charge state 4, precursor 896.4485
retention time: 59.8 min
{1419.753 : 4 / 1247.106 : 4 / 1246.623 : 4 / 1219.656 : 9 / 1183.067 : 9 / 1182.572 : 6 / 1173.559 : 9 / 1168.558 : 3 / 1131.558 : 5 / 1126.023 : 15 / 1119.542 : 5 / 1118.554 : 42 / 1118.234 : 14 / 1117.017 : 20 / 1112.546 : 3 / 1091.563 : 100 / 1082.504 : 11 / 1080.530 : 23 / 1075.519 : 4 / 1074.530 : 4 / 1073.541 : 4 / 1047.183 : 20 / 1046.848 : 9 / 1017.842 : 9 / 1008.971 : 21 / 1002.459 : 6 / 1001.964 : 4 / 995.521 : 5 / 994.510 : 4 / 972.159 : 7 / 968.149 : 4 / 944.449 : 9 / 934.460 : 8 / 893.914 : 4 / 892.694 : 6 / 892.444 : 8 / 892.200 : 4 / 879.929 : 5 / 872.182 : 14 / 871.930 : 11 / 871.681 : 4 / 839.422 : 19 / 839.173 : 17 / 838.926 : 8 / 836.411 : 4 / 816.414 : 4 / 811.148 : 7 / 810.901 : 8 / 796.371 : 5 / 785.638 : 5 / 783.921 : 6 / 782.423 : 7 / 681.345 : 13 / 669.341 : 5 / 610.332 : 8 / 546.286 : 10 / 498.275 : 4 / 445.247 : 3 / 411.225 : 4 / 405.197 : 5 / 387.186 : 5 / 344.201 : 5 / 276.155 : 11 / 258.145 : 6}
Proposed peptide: VMITSHLGRPTEGEYSEEFSLKPVVDYLEEK
Probability: 0.99
Modifications: none; Calculated mass: 3581.7600 Da; Precursor mass error: +1.4 ppm; Cleavages seen: 21 of 30; Protein's organism: Photorhabdus laumondii
Peak annotations:
{1419.753 : 4 <?> / 1247.106 : 4 <b(22)++ M+1> / 1246.623 : 4 <b(22)++> / 1219.656 : 9 <y(10)> / 1183.067 : 9 <b(21)++ M+1> / 1182.572 : 6 <b(21)++> / 1173.559 : 9 <b(21)-H2O++> / 1168.558 : 3 <?> / 1131.558 : 5 <?> / 1126.023 : 15 <b(20)++> / 1119.542 : 5 <?> / 1118.554 : 42 <y(29)+++ M+1> / 1118.234 : 14 <y(29)+++> / 1117.017 : 20 <b(20)-H2O++> / 1112.546 : 3 <?> / 1091.563 : 100 <y(9)> / 1082.504 : 11 <b(19)++> / 1080.530 : 23 <y(28)+++> / 1075.519 : 4 <y(9)-NH3 M+1> / 1074.530 : 4 <y(9)-NH3> / 1073.541 : 4 <y(9)-H2O> / 1047.183 : 20 <y(27)+++ M+1> / 1046.848 : 9 <y(27)+++> / 1017.842 : 9 <y(26)+++> / 1008.971 : 21 <b(18)++> / 1002.459 : 6 <?> / 1001.964 : 4 <?> / 995.521 : 5 <y(8) M+1> / 994.510 : 4 <y(8)> / 972.159 : 7 <y(25)+++> / 968.149 : 4 <b(26)+++> / 944.449 : 9 <b(17)++> / 934.460 : 8 <y(24)+++> / 893.914 : 4 <?> / 892.694 : 6 <prec-NH3++++ M+2> / 892.444 : 8 <prec-NH3++++ M+1> / 892.200 : 4 <prec-NH3++++> / 879.929 : 5 <b(16)++> / 872.182 : 14 <y(30)++++ M+2> / 871.930 : 11 <y(30)++++ M+1> / 871.681 : 4 <y(30)++++> / 839.422 : 19 <y(29)++++ M+2> / 839.173 : 17 <y(29)++++ M+1> / 838.926 : 8 <y(29)++++> / 836.411 : 4 <b(15)++> / 816.414 : 4 <?> / 811.148 : 7 <?> / 810.901 : 8 <?> / 796.371 : 5 <y(6)> / 785.638 : 5 <?> / 783.921 : 6 <y(13)++> / 782.423 : 7 <b(7)> / 681.345 : 13 <y(5)> / 669.341 : 5 <b(6)> / 610.332 : 8 <y(10)++> / 546.286 : 10 <y(9)++> / 498.275 : 4 <b(9)++> / 445.247 : 3 <b(4)> / 411.225 : 4 <b(8)-H2O++> / 405.197 : 5 <y(3)> / 387.186 : 5 <y(3)-H2O> / 344.201 : 5 <b(3)> / 276.155 : 11 <y(2)> / 258.145 : 6 <y(2)-H2O>}

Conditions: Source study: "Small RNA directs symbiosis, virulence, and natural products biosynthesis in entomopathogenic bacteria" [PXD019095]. The biological source of the sample is Photorhabdus laumondii. The digestion used trypsin. Instrument used: Q Exactive.